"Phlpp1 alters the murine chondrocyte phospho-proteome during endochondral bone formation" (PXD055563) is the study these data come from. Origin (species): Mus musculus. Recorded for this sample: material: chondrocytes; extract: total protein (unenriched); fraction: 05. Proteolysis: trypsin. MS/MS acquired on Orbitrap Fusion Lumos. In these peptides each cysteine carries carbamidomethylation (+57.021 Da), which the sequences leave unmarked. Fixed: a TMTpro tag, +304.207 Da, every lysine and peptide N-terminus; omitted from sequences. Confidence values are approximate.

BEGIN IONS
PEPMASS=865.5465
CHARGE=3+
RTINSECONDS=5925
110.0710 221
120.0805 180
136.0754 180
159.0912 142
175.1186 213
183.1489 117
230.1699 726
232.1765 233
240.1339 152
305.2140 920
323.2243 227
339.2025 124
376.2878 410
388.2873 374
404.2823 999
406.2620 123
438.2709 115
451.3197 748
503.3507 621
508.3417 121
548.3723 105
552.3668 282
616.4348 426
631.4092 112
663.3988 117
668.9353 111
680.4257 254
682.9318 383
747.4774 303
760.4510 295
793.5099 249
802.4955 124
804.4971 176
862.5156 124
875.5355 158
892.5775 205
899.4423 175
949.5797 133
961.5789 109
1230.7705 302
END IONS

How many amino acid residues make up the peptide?
Residues: 17.

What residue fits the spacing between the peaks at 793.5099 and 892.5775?
The two peaks differ by 99.0676; this matches valine (V), residue mass 99.0684.

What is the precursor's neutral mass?
2593.618 Da, calculated as (m/z − 1.00728) × 3.

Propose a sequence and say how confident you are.
VVIMGAGKPAAVVLQTK
Assignment confidence: 99%
Next best: none found

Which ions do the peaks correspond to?
* 240.1339 = int. PAA
* 305.2140 = whole tag
* 339.2025 = int. PAAV
* 376.2878 = a1
* 404.2823 = b1
* 438.2709 = int. PAAVV
* 451.3197 = y1
* 503.3507 = b2
* 552.3668 = y2
* 616.4348 = b3
* 663.3988 = y3-NH3
* 680.4257 = y3
* 682.9318 = b8++
* 747.4774 = b4
* 793.5099 = y4
* 802.4955 = b11++
* 804.4971 = b5
* 875.5355 = b6
* 892.5775 = y5
* 1230.7705 = y9

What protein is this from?
Neutral alpha-glucosidase AB (Ganab, Q8BHN3), residues 892 to 908.

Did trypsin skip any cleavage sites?
No missed cleavages.